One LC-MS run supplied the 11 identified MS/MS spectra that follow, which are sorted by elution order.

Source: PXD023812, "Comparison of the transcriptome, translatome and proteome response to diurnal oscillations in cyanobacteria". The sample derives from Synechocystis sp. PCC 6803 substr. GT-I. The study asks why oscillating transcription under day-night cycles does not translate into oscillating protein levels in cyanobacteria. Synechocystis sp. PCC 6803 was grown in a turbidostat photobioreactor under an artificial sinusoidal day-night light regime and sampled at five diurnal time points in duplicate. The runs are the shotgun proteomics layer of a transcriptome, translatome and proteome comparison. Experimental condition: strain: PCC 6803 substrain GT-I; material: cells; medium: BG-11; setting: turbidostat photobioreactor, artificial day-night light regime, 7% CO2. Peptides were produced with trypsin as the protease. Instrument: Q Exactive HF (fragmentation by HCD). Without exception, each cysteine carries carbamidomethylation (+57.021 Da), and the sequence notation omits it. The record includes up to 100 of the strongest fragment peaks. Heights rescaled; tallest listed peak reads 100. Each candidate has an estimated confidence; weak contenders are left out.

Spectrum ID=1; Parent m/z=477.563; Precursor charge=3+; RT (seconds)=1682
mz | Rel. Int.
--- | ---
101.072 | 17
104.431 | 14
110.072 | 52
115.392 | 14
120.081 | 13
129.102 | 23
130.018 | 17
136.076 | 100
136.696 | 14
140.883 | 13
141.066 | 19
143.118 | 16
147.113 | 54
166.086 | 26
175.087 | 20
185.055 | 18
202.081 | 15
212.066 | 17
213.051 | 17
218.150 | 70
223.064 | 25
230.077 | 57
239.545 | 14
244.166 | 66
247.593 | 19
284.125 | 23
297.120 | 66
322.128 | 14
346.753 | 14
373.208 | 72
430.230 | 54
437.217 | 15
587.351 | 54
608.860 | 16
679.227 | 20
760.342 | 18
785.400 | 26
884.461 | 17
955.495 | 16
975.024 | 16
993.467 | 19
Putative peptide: DNVM[Oxidation]AVQFHPEK, confident
Molecular formula: C62H95N17O20S
Peaks accounted for: y3 (373.208), b2 (230.077), y1 (147.113), immonium H (110.072), y6 (785.400), y1-H2O (129.102), b2-H2O (212.066), b2-NH3 (213.051), y7 (884.461), immonium Q (101.072), y8 (955.495), a2 (202.081), immonium F (120.081)

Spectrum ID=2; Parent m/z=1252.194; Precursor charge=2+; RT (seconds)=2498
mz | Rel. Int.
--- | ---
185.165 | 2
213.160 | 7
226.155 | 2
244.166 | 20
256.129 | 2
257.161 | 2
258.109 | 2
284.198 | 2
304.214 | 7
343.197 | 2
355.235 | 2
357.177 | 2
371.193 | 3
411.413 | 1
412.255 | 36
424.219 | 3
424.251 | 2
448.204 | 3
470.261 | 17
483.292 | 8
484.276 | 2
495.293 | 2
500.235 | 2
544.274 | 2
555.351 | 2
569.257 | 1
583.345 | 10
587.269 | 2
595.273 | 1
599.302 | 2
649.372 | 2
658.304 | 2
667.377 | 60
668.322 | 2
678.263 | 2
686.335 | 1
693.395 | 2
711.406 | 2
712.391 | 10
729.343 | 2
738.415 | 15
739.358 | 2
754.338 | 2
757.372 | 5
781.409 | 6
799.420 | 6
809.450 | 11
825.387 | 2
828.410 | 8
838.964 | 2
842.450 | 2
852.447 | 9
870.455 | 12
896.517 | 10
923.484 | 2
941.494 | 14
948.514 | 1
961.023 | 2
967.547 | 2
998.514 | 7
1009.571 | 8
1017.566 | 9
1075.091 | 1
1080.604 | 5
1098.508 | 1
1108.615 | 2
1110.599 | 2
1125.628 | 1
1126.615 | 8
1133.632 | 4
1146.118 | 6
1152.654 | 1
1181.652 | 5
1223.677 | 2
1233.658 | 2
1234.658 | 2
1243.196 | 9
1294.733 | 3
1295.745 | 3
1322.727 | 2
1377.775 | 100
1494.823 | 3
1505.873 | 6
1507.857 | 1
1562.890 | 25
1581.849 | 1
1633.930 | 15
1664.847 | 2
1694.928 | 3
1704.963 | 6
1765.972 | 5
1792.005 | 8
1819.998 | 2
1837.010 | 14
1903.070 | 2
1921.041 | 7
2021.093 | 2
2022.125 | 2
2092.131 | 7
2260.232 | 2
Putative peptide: IVAADIESAAGKPVTASIAAPSAPAPK, confident
Molecular formula: C111H187N29O36
Peaks accounted for: y15 (1377.775), y7 (667.377), y4 (412.255), y17 (1562.890), y2 (244.166), b5 (470.261), y8 (738.415), y18 (1633.930), b20 (1837.010), b10 (941.494), b9 (870.455), y9 (809.450), b6 (583.345), b7 (712.391), b9-H2O (852.447), y22^2+ (1017.566), p-H2O^2+ (1243.196), y11 (1009.571), y20 (1792.005), y5 (483.292), b12 (1126.615), y21 (1921.041), b23 (2092.131), b2 (213.160), b11 (998.514), y25^2+ (1146.118), b8 (799.420), b8-H2O (781.409), y16 (1505.873), y19 (1704.963), y13 (1181.652), y12 (1080.604), b19 (1765.972), b18 (1694.928), a14 isotope (1295.745), a14 (1294.733), int. PSAPA (424.219), b16 (1494.823), int. AADI (371.193), b14 (1322.727), y24^2+ (1110.599), b3 (284.198), y21^2+ (961.023), b4 (355.235), y2-H2O (226.155), b10-H2O (923.484), y7-H2O (649.372), b18-H2O^2+ (838.964), b25 (2260.232), a2 (185.165), a6 (555.351), int. AGK (257.161), int. ASIA (343.197), int. VAAD (357.177), b22 (2021.093), int. AAD (258.109), int. APS (256.129), b17 (1581.849)

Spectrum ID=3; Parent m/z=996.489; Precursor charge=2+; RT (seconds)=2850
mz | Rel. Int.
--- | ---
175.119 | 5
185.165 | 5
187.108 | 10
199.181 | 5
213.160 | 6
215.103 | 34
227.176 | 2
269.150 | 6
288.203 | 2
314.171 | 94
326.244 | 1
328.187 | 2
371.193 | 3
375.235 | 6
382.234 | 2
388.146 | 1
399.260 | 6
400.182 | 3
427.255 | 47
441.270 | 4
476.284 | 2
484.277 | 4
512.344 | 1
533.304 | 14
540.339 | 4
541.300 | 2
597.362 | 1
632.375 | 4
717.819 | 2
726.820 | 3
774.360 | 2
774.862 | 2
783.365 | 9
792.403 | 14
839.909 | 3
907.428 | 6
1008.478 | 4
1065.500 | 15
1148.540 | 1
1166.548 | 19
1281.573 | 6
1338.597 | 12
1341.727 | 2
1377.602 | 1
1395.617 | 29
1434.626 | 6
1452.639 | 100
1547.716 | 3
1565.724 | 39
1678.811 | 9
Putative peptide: DVVIIGGGDTGTDCVGTSLR, confident
Molecular formula: C81H138N24O32S
Peaks accounted for: y15 (1452.639), b3 (314.171), b4 (427.255), y16 (1565.724), b2 (215.103), y14 (1395.617), y11 (1166.548), y10 (1065.500), y5 (533.304), y7 (792.403), y13 (1338.597), a2 (187.108), y16^2+ (783.365), y17 (1678.811), y15-H2O (1434.626), y3 (375.235), int. VI (213.160), a4 (399.260), y12 (1281.573), y8 (907.428), int. II-CO (199.181), y1 (175.119), int. VI-CO (185.165), b5 (540.339), y9 (1008.478), y6 (632.375), y17^2+ (839.909), y15^2+ (726.820), y16-H2O (1547.716), int. II (227.176), y16-H2O^2+ isotope (774.862), y4 (476.284), y16-H2O^2+ (774.360), y15-H2O^2+ (717.819), y2 (288.203), y11-H2O (1148.540), y14-H2O (1377.602), int. VII (326.244), b6 (597.362), a5 (512.344)

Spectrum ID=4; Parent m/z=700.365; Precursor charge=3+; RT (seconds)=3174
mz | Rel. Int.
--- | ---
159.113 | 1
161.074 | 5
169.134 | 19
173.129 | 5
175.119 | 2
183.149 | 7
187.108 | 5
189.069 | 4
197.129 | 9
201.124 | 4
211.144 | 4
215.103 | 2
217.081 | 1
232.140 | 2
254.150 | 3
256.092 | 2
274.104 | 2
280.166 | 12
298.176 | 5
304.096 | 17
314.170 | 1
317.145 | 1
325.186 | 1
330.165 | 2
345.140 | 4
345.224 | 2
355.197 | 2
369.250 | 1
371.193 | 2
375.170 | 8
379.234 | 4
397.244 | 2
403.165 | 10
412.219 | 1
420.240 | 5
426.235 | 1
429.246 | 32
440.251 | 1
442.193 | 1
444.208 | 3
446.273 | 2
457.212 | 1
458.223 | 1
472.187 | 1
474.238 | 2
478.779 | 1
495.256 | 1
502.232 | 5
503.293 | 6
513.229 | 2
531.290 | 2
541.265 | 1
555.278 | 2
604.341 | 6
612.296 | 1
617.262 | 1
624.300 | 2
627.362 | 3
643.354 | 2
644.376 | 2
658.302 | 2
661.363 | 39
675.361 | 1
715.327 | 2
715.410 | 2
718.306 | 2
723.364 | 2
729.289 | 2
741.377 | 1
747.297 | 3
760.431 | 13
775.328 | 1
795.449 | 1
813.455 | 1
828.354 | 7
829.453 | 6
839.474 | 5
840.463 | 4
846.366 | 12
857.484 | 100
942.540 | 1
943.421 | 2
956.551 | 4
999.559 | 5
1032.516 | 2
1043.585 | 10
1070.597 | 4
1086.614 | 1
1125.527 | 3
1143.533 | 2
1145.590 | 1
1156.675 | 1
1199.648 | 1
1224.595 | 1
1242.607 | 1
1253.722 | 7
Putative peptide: GMDVVDTGAPISVPVGTGTLGR, confident
Molecular formula: C89H151N25O31S
Peaks accounted for: y9 (857.484), y7 (661.363), y9^2+ (429.246), int. VP-CO (169.134), b3 (304.096), y8 (760.431), int. PIS-H2O (280.166), b9 (846.366), b4 (403.165), y11 (1043.585), int. VP (197.129), a4 (375.170), b9-H2O (828.354), int. PI-CO (183.149), y13 (1253.722), y5 (503.293), y6 (604.341), y9-H2O (839.474), y9-H2O^2+ (420.240), int. PIS (298.176), int. SV (187.108), a2 (161.074), b5 (502.232), y10 (956.551), b2 (189.069), int. PI (211.144), y9-NH3 (840.463), int. DTGA (345.140), b12-H2O (1125.527), int. PVG (254.150), y13^2+ (627.362), int. PISV (397.244), y1 (175.119), int. DTG-H2O (256.092), a5 (474.238), y4 (446.273), b7 (718.306), b12 (1143.533), int. DV (215.103), y7-H2O (643.354), y2 (232.140), int. DTG (274.104), int. PVGT (355.197), y3 (345.224), b10 (943.421), int. SV-CO (159.113), b8 (775.328), b6 (617.262), y10^2+ (478.779), int. DVV (314.170), int. PVGTG (412.219), b13 (1242.607), int. DT (217.081), int. GTGT (317.145), b13-H2O (1224.595), y12 (1156.675)
Probably mixed in: SLEAGINALADAVR, charge 2, m/z 700.38; its peaks: b2 (201.124), b3 (330.165), b5 (458.223), y5 (531.290), y6 (644.376), y7 (715.410), y8 (829.453), y9 (942.540), y10 (999.559), y11 (1070.597)

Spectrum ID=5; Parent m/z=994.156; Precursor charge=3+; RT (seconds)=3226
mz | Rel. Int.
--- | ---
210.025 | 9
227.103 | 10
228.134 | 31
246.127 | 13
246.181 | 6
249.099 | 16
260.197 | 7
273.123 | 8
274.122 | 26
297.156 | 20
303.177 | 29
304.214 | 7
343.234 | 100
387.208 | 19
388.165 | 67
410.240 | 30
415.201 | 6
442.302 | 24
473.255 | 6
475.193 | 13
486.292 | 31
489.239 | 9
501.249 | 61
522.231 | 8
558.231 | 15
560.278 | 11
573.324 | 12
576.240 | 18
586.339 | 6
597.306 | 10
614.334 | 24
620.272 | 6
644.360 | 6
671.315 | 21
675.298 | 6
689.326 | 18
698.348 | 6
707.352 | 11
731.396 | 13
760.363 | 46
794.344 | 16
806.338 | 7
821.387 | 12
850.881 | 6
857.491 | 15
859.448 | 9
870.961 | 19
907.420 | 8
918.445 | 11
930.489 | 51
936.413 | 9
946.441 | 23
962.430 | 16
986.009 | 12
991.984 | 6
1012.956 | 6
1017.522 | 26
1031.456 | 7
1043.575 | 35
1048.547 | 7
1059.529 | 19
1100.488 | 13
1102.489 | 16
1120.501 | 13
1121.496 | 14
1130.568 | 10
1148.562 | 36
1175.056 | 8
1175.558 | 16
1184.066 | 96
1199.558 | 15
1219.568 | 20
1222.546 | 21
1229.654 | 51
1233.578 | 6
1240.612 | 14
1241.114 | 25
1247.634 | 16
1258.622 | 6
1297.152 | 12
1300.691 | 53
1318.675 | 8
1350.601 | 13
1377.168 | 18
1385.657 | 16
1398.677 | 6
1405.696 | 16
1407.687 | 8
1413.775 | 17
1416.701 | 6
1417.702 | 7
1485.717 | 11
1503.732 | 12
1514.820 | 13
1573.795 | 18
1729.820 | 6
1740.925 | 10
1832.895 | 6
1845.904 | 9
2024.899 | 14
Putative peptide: NICLIPESAHGTNPASAVMCGMQVVPVK, confident
Molecular formula: C126H210N36O39S4
Peaks accounted for: y3 (343.234), y23^2+ (1184.066), b3 (388.165), b4 (501.249), y10 (1148.562), b2 (228.134), y9 (1017.522), y24^2+ isotope (1241.114), y4 (442.302), b5 (614.334), int. ICL (387.208), y26^2+ (1377.168), y15 (1573.795), y13 (1405.696), y11 (1247.634), b11-NH3 (1175.558), y8 (857.491), y24^2+ (1240.612), y25^2+ (1297.152), y26^3+ (918.445), b5-NH3 (597.306), y18 (1845.904), y12 (1318.675), y23-H2O^2+ (1175.056), int. PESAH (522.231), y2 (246.181), a5 (586.339), a4 (473.255), y19^2+ (991.984), b18 (1832.895)

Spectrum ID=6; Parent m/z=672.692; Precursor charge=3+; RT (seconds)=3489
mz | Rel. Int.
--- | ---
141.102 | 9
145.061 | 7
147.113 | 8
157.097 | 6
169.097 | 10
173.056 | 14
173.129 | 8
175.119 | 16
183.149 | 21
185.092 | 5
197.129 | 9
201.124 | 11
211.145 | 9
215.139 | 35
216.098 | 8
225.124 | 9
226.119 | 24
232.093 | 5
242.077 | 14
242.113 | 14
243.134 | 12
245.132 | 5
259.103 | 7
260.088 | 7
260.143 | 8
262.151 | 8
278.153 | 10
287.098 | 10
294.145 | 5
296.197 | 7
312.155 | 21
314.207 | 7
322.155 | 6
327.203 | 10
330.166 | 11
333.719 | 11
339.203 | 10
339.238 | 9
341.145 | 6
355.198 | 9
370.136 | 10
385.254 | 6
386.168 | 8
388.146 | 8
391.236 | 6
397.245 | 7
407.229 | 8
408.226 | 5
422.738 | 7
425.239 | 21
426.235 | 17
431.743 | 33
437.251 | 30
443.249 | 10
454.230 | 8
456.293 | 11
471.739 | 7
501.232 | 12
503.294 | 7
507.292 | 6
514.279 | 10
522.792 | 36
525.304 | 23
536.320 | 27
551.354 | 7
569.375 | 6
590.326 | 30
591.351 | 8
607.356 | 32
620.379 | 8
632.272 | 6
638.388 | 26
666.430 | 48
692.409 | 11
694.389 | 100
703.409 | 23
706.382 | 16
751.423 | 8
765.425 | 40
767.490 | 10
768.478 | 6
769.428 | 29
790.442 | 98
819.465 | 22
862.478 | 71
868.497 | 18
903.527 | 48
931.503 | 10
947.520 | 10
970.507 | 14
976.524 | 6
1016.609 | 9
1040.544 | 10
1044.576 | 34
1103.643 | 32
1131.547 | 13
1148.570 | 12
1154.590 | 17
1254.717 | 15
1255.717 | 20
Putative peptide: SPGLAVLMVGDNPASAVYVR, confident
Molecular formula: C89H146N24O27S
Peaks accounted for: y6 (694.389), y8 (862.478), y7 (765.425), y8^2+ (431.743), y5 (607.356), y5-NH3 (590.326), y3 (437.251), b8 (769.428), y4 (536.320), b7 (638.388), b6 (525.304), b9 (868.497), b12 (1154.590), b5 (426.235), y1 (175.119), b3 (242.113), y11-NH3 (1131.547), y11 (1148.570), a4 (327.203), b11 (1040.544), int. GDN (287.098), int. PGLA (339.203), b4 (355.198), int. VGDN (386.168), b8-H2O (751.423), b7-H2O (620.379), y8-H2O^2+ (422.738), int. PGLAVL (551.354), y9 (976.524), b6-H2O (507.292), a2 (157.097), b2 (185.092), b5-H2O (408.226)
Probably mixed in: ELSLLSLSQLSR, charge 2, m/z 673.39; its peaks: b2 (243.134), y2 (262.151), b3 (330.166), b4 (443.249), y4 (503.294), y6 (703.409), y7 (790.442), y8 (903.527), y9 (1016.609), y10 (1103.643)

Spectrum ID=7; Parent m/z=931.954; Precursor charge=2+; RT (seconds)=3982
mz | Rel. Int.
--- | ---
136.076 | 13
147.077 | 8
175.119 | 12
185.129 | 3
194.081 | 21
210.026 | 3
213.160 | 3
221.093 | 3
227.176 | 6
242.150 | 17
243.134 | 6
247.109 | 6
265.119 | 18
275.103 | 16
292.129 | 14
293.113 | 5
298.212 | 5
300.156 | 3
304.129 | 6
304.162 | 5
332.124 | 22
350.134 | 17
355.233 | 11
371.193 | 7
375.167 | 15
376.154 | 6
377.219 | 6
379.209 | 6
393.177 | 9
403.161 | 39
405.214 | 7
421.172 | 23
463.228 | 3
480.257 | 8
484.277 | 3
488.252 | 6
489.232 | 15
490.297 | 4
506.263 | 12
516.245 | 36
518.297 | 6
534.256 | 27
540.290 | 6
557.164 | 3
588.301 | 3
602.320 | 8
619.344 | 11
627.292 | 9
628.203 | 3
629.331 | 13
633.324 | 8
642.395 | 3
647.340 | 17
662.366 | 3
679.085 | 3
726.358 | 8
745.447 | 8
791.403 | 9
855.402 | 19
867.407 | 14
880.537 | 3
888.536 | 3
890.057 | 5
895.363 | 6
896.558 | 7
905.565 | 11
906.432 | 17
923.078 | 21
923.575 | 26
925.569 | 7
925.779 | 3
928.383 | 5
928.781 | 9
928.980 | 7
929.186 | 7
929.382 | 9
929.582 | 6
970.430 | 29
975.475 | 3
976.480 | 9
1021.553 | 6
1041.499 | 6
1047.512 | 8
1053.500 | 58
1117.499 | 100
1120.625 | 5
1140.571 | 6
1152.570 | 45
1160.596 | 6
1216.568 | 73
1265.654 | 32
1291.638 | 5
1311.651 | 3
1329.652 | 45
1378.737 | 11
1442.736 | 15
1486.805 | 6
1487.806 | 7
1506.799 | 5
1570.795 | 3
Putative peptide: EYGALLVFDEVM[Oxidation]TGFR, confident
Molecular formula: C85H127N19O26S
Peaks accounted for: y9 (1117.499), y10 (1216.568), y9-CH4SO (1053.500), y10-CH4SO (1152.570), y11 (1329.652), b4-H2O (403.161), b5-H2O (516.245), y11-CH4SO (1265.654), y8 (970.430), b5 (534.256), b4 (421.172), b3-H2O (332.124), y7 (855.402), a2 (265.119), b3 (350.134), b6 (647.340), y8-CH4SO (906.432), int. GAL (242.150), b2-H2O (275.103), y12 (1442.736), int. YGA (292.129), immonium Y (136.076), b6-H2O (629.331), y1 (175.119), a5 (506.263), int. GALL (355.233), y12-CH4SO (1378.737), a6 (619.344), y7-CH4SO (791.403), a4 (393.177), y5 (627.292), y6 (726.358), y4 (480.257), int. YGAL (405.214), int. VM[Oxidation] (247.109), int. LL (227.176), int. EVM[Oxidation] (376.154), y3 (379.209), y14-CH4SO (1506.799), b2 (293.113), int. ALL (298.212), int. YG (221.093), y14 (1570.795), int. LV (213.160), int. AL (185.129), y4-NH3 (463.228), y6-CH4SO (662.366), y11-H2O (1311.651)

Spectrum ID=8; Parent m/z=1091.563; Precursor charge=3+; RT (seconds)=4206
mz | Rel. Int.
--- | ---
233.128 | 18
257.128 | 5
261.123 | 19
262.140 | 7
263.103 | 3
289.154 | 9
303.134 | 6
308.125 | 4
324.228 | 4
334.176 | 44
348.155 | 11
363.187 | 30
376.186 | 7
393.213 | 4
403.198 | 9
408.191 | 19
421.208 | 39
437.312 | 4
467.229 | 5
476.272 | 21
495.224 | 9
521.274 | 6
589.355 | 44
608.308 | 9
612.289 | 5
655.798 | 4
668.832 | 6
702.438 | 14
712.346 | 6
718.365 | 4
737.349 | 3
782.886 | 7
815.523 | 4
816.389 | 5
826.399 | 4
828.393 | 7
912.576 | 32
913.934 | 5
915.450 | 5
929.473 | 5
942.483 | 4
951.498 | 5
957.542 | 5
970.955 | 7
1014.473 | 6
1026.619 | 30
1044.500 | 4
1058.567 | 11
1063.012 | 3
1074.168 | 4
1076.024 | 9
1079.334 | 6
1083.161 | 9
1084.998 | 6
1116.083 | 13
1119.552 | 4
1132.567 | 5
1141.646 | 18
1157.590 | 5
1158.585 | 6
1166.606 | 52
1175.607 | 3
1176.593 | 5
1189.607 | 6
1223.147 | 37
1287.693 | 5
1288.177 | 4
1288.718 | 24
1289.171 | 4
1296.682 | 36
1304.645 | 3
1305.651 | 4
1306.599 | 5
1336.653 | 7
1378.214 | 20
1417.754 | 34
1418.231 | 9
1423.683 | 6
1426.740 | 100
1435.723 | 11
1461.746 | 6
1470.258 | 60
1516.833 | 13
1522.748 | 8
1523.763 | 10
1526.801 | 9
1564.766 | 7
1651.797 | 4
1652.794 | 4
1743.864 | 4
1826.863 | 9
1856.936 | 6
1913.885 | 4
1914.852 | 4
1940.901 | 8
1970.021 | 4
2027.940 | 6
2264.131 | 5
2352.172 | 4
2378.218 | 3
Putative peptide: GYISPYFITDSDRQLVEFDNPLILITDK, confident
Molecular formula: C151H230N34O47
Peaks accounted for: y24^2+ (1426.740), y25^2+ (1470.258), y20^2+ (1166.606), b3 (334.176), y5 (589.355), b4 (421.208), y21^2+ (1223.147), y22^2+ (1296.682), y12 (1417.754), y8 (912.576), y3 (363.187), y9 (1026.619), y11 (1288.718), y4 (476.272), y23^2+ (1378.214), int. PY (261.123), int. PYF (408.191), y10 (1141.646), int. PY-CO (233.128), y6 (702.438), y13 (1516.833), y19^2+ (1116.083), y18^2+ (1058.567), int. SPY (348.155), int. SPYF (495.224), y26^2+ (1526.801), y24-NH3^2+ (1418.231), b4-H2O (403.198), y2 (262.140), b7 (828.393), int. VEF (376.186), int. PYFI (521.274), y25-NH3^2+ (1461.746), y16^2+ (957.542), y20-H2O^2+ (1157.590), int. PLIL (437.312), int. PLI (324.228), y22-NH3^2+ (1288.177), y7 (815.523), a4 (393.213), int. PYFITD (737.349), int. FD (263.103)

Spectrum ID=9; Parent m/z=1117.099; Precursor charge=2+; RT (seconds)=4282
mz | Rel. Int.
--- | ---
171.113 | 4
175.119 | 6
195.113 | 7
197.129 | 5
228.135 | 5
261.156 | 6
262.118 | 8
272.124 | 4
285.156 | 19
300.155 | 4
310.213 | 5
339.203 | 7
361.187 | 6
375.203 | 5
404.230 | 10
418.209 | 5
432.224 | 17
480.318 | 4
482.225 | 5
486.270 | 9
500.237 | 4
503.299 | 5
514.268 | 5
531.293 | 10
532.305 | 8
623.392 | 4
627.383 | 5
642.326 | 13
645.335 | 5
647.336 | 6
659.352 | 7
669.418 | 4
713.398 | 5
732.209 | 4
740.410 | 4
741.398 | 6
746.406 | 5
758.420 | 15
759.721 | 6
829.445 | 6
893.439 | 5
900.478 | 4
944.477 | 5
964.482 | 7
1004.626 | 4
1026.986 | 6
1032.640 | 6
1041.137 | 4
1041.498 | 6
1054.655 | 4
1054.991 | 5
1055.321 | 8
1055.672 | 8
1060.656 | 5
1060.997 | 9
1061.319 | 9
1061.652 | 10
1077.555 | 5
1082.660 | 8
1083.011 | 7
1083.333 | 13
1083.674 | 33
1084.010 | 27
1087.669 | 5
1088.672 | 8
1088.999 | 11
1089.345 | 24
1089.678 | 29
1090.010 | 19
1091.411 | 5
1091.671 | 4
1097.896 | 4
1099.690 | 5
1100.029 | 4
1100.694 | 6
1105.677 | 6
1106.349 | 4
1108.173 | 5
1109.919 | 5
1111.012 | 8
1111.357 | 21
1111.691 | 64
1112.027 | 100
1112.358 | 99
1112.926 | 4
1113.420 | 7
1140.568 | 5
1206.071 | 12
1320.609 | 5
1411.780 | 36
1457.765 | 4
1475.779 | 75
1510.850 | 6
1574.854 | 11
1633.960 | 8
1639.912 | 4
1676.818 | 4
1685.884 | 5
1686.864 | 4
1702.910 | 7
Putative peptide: GINFVQVPTSLLAM[Oxidation]VDASIGGK, confident
Molecular formula: C99H165N25O31S
Peaks accounted for: y15 (1475.779), y15-CH4SO (1411.780), b3 (285.156), b4 (432.224), b7 (758.420), b6-NH3 (642.326), y16 (1574.854), b5 (531.293), a4 (404.230), y6 (532.305), y10 (964.482), b6 (659.352), y17 (1702.910), y7 (647.336), y9-CH4SO (829.445), y3 (261.156), y16-CH4SO (1510.850), int. NFV (361.187), b7-NH3 (741.398), y17-NH3 (1685.884), a5 (503.299), int. IGG (228.135), int. INF (375.203), y9 (893.439), y8 (746.406), b5-NH3 (514.268), y11 (1077.555), b2 (171.113), y10-CH4SO (900.478), y15-H2O (1457.765), b7-H2O (740.410)

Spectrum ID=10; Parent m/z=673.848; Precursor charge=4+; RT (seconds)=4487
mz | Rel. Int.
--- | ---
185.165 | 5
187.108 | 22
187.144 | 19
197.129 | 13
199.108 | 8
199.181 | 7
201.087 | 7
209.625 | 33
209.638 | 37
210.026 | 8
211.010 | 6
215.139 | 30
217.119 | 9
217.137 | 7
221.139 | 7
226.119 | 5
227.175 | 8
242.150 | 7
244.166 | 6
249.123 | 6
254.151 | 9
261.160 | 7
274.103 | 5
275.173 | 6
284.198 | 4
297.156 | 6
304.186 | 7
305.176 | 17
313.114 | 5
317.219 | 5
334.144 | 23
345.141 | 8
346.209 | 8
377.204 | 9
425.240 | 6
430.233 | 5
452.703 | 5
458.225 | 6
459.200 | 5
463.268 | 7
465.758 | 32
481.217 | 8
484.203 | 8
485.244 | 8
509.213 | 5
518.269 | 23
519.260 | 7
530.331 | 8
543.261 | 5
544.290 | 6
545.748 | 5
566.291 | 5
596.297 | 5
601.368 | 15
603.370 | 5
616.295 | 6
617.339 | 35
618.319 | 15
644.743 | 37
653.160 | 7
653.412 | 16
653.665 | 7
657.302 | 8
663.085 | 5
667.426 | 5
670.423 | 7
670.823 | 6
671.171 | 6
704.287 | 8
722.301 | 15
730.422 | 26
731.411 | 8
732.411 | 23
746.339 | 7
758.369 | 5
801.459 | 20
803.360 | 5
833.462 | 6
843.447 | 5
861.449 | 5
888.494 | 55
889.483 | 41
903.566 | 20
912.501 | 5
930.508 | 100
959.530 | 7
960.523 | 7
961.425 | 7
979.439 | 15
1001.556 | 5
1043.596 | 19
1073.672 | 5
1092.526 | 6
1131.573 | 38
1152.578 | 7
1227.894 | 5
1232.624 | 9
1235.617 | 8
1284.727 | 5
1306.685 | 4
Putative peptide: YGDAESVVTGIVGCAGLLPTMAAIAAGK, probable
Molecular formula: C117H194N30O38S2
Peaks accounted for: y10 (930.508), y10^2+ (465.758), y8 (732.411), y2-NH3 (187.108), y11 (1043.596), y7 (601.368), b7 (722.301), b10 (979.439), y4 (346.209), b7-H2O (704.287), y6 (530.331), b10-H2O (961.425), int. AGL (242.150), b11 (1092.526), y9 (833.462), y3 (275.173), y10-H2O (912.501), b8-H2O (803.360), y14 (1284.727), int. GLL (284.198)

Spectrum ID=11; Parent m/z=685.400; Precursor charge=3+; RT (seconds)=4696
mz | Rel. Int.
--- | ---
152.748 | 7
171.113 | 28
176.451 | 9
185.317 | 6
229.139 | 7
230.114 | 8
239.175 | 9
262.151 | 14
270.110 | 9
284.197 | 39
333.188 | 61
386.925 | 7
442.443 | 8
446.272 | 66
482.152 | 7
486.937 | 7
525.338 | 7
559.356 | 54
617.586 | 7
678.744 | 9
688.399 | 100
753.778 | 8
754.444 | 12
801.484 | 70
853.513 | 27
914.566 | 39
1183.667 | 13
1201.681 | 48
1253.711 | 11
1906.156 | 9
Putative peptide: VAILGATGAVGTELLELLASR, confident
Molecular formula: C91H160N24O29
Peaks accounted for: y6 (688.399), y7 (801.484), y4 (446.272), y3 (333.188), y5 (559.356), y11 (1201.681), b3 (284.197), y8 (914.566), b2 (171.113), b10 (853.513), y2 (262.151), y11-H2O (1183.667), b9 (754.444), b14 (1253.711), int. GAT (230.114), b6 (525.338)